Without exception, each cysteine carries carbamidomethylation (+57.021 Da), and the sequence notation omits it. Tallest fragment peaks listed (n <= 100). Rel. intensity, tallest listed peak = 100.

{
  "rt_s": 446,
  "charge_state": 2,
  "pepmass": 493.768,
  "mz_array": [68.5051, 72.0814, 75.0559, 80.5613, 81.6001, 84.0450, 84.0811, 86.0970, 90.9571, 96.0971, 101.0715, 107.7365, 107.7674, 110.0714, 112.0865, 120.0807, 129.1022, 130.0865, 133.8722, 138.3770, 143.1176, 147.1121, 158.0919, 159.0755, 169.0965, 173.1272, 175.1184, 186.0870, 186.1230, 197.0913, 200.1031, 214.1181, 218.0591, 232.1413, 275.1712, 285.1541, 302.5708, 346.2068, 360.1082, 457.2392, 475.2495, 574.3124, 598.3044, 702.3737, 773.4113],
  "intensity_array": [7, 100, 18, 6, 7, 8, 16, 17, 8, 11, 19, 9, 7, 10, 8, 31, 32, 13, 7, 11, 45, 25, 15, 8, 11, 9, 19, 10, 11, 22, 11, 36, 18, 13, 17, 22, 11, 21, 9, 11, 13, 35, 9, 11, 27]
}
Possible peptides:
* VNAQVEAGAK, probability 0.99
Modified residues: none; Formula: C41H71N13O15; Intensity explained: 61%; Cleavages seen: 7 of 9; Source protein: Mitochondrial outer membrane protein porin (ASPBRDRAFT_31085, A0A1L9UIC0); Neutral mass: 985.521 Da; Stretches of unproven order: V1-N2, G8-A9
Assignments:
* 147.11 = y1
* 275.17 = y3
* 346.21 = y4
* 475.25 = y5
* 574.31 = y6
* 702.37 = y7
* 773.41 = y8
* 214.12 = b2
* 285.15 = b3
* 129.10 = y1-H2O
* 130.09 = y1-NH3
* 457.24 = y5-H2O
* 197.09 = b2-NH3
* 186.12 = a2
* 158.09 = int NA-CO
* 186.09 = int NA
* 200.10 = int AQ
* 72.08 = imm. V
* 84.05 = imm. E-H2O
* 84.08 = imm. K-NH3
* 101.07 = imm. Q

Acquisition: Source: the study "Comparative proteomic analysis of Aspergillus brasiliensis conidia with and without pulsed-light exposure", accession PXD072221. In terms of species, the sample is from Aspergillus brasiliensis CBS 101740. Recorded for this sample: strain: CBS 101740; material: conidia; treatment: pulsed light; dose: 1.24 J/cm2. The digest was prepared with trypsin. The instrument used was Q Exactive HF.